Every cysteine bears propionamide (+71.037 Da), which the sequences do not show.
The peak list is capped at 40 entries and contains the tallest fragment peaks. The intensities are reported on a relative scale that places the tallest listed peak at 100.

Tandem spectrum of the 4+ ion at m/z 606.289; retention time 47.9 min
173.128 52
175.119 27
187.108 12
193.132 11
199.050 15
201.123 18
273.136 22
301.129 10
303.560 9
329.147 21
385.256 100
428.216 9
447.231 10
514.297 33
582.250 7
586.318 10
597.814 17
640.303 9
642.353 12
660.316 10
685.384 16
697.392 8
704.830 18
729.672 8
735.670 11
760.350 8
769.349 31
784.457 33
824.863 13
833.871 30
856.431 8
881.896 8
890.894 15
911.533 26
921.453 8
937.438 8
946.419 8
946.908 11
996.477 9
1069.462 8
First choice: SLEDHEAMRPLEEENQEPLR, 99%
Molecular formula: C100H160N30O38S
Calculated mass: 2421.1231 Da
Protein: Nestin (NES, A0AAA9SDR8)
Species: Bos taurus
Ions assigned: a2 (173.128), y1 (175.119), y3++ (193.132), b2 (201.123), y3 (385.256), y4 (514.297), b5 (582.250), b11++ (640.303), y5 (642.353), b12++ (704.830), b13-H2O++ (760.350), b13++ (769.349), b14-H2O++ (824.863), b14++ (833.871), y14++ (856.431), b15-H2O++ (881.896), b15++ (890.894), b16-NH3++ (946.419), y8-H2O (996.477), b9 (1069.462)

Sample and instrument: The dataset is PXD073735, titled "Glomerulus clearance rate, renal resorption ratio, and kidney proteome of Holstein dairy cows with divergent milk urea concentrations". organism=Bos taurus. The sample: strain: German Holstein; material: kidney cortex and medulla; medium: total mixed ration, 15% crude protein. The proteins were cleaved with trypsin. The instrument was Q Exactive HF.